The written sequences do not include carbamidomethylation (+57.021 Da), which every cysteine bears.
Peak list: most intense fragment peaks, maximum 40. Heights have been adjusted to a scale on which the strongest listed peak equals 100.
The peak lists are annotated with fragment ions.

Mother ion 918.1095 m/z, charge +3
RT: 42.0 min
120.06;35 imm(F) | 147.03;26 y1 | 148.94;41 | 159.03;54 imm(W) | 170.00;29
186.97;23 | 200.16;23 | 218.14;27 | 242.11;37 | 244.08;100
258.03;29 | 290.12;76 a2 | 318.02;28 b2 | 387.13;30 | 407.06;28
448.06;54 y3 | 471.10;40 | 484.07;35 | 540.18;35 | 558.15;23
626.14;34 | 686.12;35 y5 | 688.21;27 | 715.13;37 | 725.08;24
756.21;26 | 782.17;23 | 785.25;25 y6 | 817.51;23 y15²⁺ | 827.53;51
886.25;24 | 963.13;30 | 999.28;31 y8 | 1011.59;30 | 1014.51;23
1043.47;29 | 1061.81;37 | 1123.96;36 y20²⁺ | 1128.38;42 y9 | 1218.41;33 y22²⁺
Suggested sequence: WMSTLLCLLGSASGFEDVVTHWDK (good)
Modified residues: only the fixed ones; Monoisotopic mass: 2751.3037 Da; Cleavages seen: 9 of 23; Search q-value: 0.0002; Residues whose order the peaks leave open: W1-M2, S3-T4, L5-L9, G10-F15, D17-V18, T20-H21, W22-D23

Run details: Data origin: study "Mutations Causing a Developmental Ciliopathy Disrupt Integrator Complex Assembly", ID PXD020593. The study covers Drosophila melanogaster and Homo sapiens. Experimental condition: strain: S2. The proteins underwent trypsin digestion. These spectra were measured on Orbitrap Fusion. Fragment masses are of low resolution, good to about 0.5 m/z.